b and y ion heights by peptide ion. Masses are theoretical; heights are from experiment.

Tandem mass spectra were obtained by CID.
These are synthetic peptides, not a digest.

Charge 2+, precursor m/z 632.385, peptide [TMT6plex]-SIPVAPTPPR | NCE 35
317.20	31	b1
369.22	6	y3
430.29	38	b2
527.34	1	b3
567.32	10	y5
626.41	4	b4
638.36	3	y6
697.44	20	b5
737.43	3	y7
834.48	100	y8
895.55	19	b7
947.57	12	y9
1089.65	2	b9

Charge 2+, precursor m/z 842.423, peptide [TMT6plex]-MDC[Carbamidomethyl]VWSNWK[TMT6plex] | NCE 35
361.21	15	b1
376.28	31	y1
475.26	5	y5++
476.24	100	b2
562.36	37	y2
636.27	51	b3
676.40	26	y3
735.34	52	b4
763.43	73	y4
921.42	40	b5
949.51	82	y5
1008.45	19	b6
1048.58	22	y6
1122.49	30	b7
1208.61	85	y7
1308.57	18	b8
1323.64	26	y8

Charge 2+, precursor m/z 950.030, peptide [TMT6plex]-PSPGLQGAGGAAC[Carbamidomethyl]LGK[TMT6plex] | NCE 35
376.28	21	y1
414.26	42	b2
433.30	30	y2
546.38	17	y3
568.33	21	b4
681.41	30	b5
706.41	30	y4
743.41	19	y14++
777.45	42	y5
809.47	58	b6
848.49	17	y6
866.49	25	b7
905.51	26	y7
937.53	17	b8
962.53	47	y8
994.55	15	b9
1033.57	23	y9
1051.57	17	b10
1090.59	94	y10
1122.61	28	b11
1193.65	26	b12
1218.65	32	y11
1331.73	9	y12
1353.68	25	b13
1388.75	13	y13
1466.76	21	b14
1485.80	100	y14
1523.78	21	b15
1572.84	13	y15

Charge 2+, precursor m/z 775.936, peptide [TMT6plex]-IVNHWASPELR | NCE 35
288.20	80	y2
301.17	4	y5++
336.69	2	y6++
343.25	90	b1
417.25	6	y3
429.73	4	y7++
440.26	10	b5++
442.32	46	b2
475.77	38	b6++
498.26	6	y8++
514.30	28	y4
519.29	10	b7++
555.28	10	y9++
556.37	76	b3
567.82	12	b8++
601.33	48	y5
604.81	20	y10++
632.34	26	b9++
672.37	74	y6
688.88	84	b10++
693.42	82	b4
858.45	90	y7
879.50	44	b5
950.54	68	b6
995.51	64	y8
1037.57	62	b7
1109.55	78	y9
1134.63	6	b8
1208.62	100	y10
1263.67	82	b9
1376.75	38	b10

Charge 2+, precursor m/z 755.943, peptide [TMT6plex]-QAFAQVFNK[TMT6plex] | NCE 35
358.23	59	b1
376.28	30	y1
429.27	52	b2
490.32	38	y2
576.33	66	b3
577.33	13	y8++
637.39	100	y3
647.37	56	b4
736.46	53	y4
775.43	73	b5
864.51	48	y5
874.50	65	b6
935.55	73	y6
1021.57	31	b7
1082.62	64	y7
1135.61	24	b8
1153.66	90	y8

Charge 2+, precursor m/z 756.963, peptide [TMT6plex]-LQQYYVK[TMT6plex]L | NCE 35
343.25	16	b1
376.25	1	y4++
471.31	16	b2
489.36	17	y2
521.81	3	y6++
585.84	7	y7++
588.43	9	y3
599.37	19	b3
691.42	100	b7++
751.49	5	y4
762.43	3	b4
914.55	9	y5
925.50	5	b5
1024.57	11	b6
1042.61	11	y6
1170.67	13	y7

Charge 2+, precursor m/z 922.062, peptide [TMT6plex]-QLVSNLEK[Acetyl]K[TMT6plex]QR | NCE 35
303.18	6	y2
358.23	63	b1
471.31	71	b2
536.84	1	y6++
570.38	60	b3
592.35	1	b8++
593.86	4	y7++
637.37	45	y8++
657.41	19	b4
660.44	15	y3
686.91	7	y9++
743.45	22	y10++
770.98	17	b9++
771.46	39	b5
830.54	85	y4
835.01	42	b10++
884.54	43	b6
959.58	25	y5
1013.58	51	b7
1072.67	21	y6
1183.69	15	b8
1186.71	28	y7
1273.74	100	y8
1372.81	53	y9
1485.90	44	y10
1540.95	6	b9
1669.00	23	b10